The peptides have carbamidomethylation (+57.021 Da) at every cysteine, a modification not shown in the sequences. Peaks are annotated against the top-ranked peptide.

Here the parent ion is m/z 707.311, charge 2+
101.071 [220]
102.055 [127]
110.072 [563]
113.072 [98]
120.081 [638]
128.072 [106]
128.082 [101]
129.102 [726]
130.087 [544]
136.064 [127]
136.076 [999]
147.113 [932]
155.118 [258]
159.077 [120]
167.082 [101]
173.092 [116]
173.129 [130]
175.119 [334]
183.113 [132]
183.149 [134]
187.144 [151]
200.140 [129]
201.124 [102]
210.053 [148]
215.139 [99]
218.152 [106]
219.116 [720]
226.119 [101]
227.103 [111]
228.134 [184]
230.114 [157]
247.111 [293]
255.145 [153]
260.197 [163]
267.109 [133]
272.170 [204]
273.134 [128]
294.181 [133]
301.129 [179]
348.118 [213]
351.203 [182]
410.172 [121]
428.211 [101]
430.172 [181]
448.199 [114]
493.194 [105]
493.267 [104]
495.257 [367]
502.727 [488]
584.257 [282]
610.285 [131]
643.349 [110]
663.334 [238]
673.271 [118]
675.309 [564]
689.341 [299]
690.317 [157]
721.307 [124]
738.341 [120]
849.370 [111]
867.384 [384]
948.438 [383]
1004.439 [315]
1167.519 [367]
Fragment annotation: 147.113 is y1+ | 294.181 is y2+ | 351.203 is y3+ | 495.257 is y5+ | 610.285 is y6+ | 738.341 is y7+ | 867.384 is y8+ | 1004.439 is y9+ | 502.727 is y9++ | 1167.519 is y10+ | 584.257 is y10++ | 247.111 is b2+ | 410.172 is b3+ | 129.102 is y1-H2O+ | 130.087 is y1-NH3+ | 849.370 is y8-H2O+ | 183.113 is b2-CH4SO+ | 219.116 is a2+ | 675.309 is p-CH4SO++ | 267.109 is int. HE | 273.134 is int. YH-CO | 301.129 is int. YH | 430.172 is int. YHE | 101.071 is imm. Q | 102.055 is imm. E | 110.072 is imm. H | 120.081 is imm. F | 136.076 is imm. Y
Possible sequences:
  M[Oxidation]VYHEQDGSGFK (firm, 99%)
Molecular formula: C61H88N16O21S
Monoisotopic mass: 1412.6031 Da
Backbone bonds with an ion: 9 of 11
From protein: Intestinal acid phosphatase (pho-1, Q19076)
Location: 368-379
Taxon: Caenorhabditis elegans
Precursor neutral mass: 1412.607 Da

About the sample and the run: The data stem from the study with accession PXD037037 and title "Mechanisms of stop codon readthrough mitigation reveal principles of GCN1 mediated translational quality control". The study's record names Caenorhabditis elegans and Homo sapiens. Protease for the digest: trypsin. Fragmentation by HCD; spectra measured on Q Exactive HF.